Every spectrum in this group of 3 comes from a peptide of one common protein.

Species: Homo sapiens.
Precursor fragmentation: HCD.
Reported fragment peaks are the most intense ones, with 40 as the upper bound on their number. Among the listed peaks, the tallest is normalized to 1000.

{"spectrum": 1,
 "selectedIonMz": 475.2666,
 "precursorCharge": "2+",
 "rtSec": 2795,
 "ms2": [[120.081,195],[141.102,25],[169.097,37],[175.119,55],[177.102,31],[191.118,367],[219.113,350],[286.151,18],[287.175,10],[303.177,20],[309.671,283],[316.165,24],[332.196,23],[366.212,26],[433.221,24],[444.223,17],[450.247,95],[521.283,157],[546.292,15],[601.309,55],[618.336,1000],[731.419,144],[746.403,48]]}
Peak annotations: y1 +R 175.119 | y2 +Q 303.177 | y3 +F 450.247 | y4 +A 521.283 | y5 +P 618.336 | y5^2 309.671 | y6 +L 731.419 | y6^2 366.212 | b2 +AF 219.113 | b3 +L 332.196 | y2-NH3 286.151 | y3-NH3 433.221 | y5-NH3 601.309 | a2 191.118 | int PA-CO 141.102 | int PA 169.097 | int PAF 316.165 | int PAFQ 444.223 | immonium F 120.081
Proposed sequence: AFLPAFQR
Estimated confidence: confident

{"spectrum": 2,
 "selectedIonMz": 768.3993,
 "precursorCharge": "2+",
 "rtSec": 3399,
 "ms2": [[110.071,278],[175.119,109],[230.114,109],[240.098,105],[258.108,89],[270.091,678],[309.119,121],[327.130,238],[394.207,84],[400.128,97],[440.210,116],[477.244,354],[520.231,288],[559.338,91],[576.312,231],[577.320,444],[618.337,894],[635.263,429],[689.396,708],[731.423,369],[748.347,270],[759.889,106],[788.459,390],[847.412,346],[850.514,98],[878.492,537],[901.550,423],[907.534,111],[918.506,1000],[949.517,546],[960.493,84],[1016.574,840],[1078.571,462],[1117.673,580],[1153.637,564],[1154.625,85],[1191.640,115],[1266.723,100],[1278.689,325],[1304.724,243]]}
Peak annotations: y1 +R 175.119 | y5 618.337 | y6 +L 731.423 | y7 +F 878.492 | y8 +A 949.517 | y9 +E 1078.571 | y10 +L 1191.640 | y11 +S 1278.689 | b2 +EQ 258.108 | b2-H2O 240.098 | b3-H2O 327.130 | b4-H2O 440.210 | a2 230.114 | precursor-NH3^2 759.889
Proposed sequence: EQSLEAFLPAFQR
Estimated confidence: confident

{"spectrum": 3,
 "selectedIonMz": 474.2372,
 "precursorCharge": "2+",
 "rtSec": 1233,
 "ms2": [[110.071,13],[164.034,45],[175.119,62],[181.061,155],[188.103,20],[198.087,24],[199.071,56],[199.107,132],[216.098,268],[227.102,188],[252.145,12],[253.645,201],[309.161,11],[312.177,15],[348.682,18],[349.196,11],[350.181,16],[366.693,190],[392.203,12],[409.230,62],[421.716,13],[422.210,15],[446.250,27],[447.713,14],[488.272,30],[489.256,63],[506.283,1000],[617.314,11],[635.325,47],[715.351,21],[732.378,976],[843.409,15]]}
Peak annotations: y1 +R 175.119 | y2 +H 312.177 | y3 +P 409.230 | y4 +P 506.283 | y4^2 253.645 | y5 +E 635.325 | y6 +P 732.378 | y6^2 366.693 | b2 +SQ 216.098 | y3-NH3 392.203 | y4-H2O 488.272 | y4-NH3 489.256 | y5-H2O 617.314 | y5-H2O^2 309.161 | y6-NH3 715.351 | y7-NH3 843.409 | y7-H2O^2 421.716 | y7-NH3^2 422.210 | b2-H2O 198.087 | b2-NH3 199.071 | a2 188.103 | int PE-CO 199.107 | int PE 227.102 | immonium H 110.071
Proposed sequence: SQPEPPHR
Estimated confidence: confident

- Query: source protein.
  Vacuolar protein sorting-associated protein 37D (VPS37D, Q86XT2).

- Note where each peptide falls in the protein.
  EQSLEAFLPAFQR (141-153), AFLPAFQR (146-153), SQPEPPHR (244-251).

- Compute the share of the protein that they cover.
  21 of 251 amino acid residues (8%).